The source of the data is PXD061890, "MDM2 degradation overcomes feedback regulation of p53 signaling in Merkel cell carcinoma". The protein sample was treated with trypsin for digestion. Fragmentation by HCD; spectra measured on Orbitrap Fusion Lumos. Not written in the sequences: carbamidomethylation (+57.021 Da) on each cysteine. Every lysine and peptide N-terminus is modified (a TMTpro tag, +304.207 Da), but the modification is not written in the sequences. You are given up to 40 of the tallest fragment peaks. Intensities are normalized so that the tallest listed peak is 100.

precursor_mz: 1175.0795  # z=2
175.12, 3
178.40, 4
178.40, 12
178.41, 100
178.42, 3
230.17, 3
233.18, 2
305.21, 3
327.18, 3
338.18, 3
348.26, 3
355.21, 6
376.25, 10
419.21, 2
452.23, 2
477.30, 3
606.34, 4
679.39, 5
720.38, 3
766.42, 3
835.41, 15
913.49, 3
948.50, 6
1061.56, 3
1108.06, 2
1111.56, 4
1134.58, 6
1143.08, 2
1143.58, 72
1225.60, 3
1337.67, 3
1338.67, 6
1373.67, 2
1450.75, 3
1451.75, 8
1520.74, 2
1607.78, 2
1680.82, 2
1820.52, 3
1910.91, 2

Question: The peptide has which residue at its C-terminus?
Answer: Arginine, R.

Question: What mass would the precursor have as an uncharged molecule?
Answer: 2348.144 Da, obtained as 2 × (m/z − 1.00728).

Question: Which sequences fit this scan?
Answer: {"ATENDIYNFFSPLNPM[+15.9949]R": "99%"}

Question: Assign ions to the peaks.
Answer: 175.12 (y(1)), 419.21 (y(3)), 376.25 (b(1)), 477.30 (b(2)), 606.34 (b(3)), 720.38 (b(4)), 835.41 (b(5)), 948.50 (b(6)), 1111.56 (b(7)), 1225.60 (b(8)), 355.21 (y(3)-CH4SO), 679.39 (y(6)-CH4SO), 766.42 (y(7)-CH4SO), 913.49 (y(8)-CH4SO), 1337.67 (y(11)-CH4SO), 1450.75 (y(12)-CH4SO), 348.26 (a(1)), 1143.08 (precursor-CH4SO(2+)), 305.21 (whole tag)

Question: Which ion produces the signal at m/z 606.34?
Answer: m/z 606.34 is due to b(3), that is, the first 3 residues (ATE), charge 1+.

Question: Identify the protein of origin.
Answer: Heterogeneous nuclear ribonucleoprotein H2 (HNRNPH2, P55795), residues 300 to 316.

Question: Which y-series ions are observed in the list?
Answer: y1 and y3.

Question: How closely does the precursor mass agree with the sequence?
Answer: By calculation the m/z is 1175.0789, which means an error of +0.5 ppm.